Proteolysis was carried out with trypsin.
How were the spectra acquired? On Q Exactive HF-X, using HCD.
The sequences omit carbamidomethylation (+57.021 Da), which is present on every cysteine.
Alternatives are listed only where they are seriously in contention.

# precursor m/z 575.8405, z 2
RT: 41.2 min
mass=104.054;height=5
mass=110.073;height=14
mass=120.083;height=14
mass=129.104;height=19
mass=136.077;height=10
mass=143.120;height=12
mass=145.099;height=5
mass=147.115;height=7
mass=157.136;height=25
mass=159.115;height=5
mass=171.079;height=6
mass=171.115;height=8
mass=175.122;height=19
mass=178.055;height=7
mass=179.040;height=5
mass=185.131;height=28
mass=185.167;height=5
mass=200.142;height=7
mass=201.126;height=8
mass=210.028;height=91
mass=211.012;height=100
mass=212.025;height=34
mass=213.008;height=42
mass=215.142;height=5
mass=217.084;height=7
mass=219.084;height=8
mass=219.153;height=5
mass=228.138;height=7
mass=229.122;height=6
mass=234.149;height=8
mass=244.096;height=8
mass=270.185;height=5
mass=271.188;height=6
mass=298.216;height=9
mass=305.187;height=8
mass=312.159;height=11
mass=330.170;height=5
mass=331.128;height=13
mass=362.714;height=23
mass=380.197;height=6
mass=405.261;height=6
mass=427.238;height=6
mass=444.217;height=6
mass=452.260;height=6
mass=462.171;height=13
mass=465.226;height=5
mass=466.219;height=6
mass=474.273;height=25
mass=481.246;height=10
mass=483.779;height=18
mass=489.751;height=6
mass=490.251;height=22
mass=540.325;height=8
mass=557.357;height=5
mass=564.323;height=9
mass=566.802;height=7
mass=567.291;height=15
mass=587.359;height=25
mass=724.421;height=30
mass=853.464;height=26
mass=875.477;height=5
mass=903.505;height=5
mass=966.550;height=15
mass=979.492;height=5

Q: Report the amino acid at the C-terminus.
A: Arginine, i.e. R.

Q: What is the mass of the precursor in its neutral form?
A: 1149.666 Da, the result of (m/z minus 1.00728) times 2.

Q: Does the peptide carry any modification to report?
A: No, nothing to report.

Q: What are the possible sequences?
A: ALLEHIAVER (confidence 99%)

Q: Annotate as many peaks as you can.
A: imm(H) at 110.073, a2 at 157.136, y1 at 175.122, b2 at 185.131, b3 at 298.216, y6²⁺ at 362.714, LEH internal at 380.197, y7²⁺ at 427.238, y4 at 474.273, y8²⁺ at 483.779, y9²⁺ at 540.325, b5 at 564.323, y5 at 587.359, y6 at 724.421, y7 at 853.464, y8 at 966.550